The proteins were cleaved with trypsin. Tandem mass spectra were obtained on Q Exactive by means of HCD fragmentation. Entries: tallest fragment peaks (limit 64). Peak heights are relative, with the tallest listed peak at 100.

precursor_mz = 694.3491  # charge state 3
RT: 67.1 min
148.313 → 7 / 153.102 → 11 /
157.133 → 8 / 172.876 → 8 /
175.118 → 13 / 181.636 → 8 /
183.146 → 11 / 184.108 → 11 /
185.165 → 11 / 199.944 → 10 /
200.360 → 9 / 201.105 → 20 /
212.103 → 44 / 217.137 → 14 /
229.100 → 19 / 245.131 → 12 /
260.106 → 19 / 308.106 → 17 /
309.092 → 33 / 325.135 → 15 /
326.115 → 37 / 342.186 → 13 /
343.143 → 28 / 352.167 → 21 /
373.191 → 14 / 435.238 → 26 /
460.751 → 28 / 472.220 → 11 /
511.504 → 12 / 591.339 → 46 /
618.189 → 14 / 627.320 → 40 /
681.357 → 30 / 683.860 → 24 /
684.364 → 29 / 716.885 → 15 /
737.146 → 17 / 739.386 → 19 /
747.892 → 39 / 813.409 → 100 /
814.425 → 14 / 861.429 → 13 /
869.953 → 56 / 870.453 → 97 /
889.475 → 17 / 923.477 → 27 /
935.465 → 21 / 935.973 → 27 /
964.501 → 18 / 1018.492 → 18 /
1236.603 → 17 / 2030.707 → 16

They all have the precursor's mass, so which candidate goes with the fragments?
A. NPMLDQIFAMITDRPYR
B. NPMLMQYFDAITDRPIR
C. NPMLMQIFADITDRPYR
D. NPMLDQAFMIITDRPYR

It's C: NPMLMQIFADITDRPYR.

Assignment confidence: 99%
Marked peaks: {"y1": 175.118, "a2": 184.108, "PM-CO internal": 201.105, "b2": 212.103, "ML-CO internal": 217.137, "PM internal": 229.100, "ML internal": 245.131, "MQ internal": 260.106, "b3-H2O": 325.135, "b3-NH3": 326.115, "PML internal": 342.186, "b3": 343.143, "LMQ internal": 373.191, "y3": 435.238, "y7++": 460.751, "y4": 591.339, "y10++": 627.320, "y11++": 683.860, "y11++ isotope": 684.364, "y12-NH3++": 739.386, "y12++": 747.892, "y13++": 813.409, "y14-NH3++": 861.429, "y14++": 869.953, "y14++ isotope": 870.453, "y15++": 935.465, "y15++ isotope": 935.973, "y8-NH3": 1018.492, "y10-NH3": 1236.603}